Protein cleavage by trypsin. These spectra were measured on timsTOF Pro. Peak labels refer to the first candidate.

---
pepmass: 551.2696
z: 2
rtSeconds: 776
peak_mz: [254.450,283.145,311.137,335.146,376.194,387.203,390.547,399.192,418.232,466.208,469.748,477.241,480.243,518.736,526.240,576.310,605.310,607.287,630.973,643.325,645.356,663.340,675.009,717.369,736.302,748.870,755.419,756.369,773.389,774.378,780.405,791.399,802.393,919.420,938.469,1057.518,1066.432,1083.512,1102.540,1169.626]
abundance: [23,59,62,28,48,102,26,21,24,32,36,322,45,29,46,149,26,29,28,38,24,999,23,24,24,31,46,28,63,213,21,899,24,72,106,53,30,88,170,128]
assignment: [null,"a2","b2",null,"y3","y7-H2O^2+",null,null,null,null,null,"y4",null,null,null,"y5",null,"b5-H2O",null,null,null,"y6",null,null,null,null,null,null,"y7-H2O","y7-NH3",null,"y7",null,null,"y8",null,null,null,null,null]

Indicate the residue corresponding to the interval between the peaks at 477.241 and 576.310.
Observed difference: 99.069. Matching residue: valine (V). Residue mass: 99.068.

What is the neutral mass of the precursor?
By the relation M = (m/z − 1.00728) × 2, M is 1100.525 Da.

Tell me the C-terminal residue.
Residue: arginine (R).

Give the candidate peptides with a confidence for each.
1. YFQSVTSNR 99%

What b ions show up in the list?
b2.

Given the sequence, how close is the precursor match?
By calculation the m/z is 551.2698, which means an error of -0.4 ppm.

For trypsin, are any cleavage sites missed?
No, none.

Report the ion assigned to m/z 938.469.
The peak at m/z 938.469 belongs to y8, i.e. the last 8 residues (FQSVTSNR), charge 1+.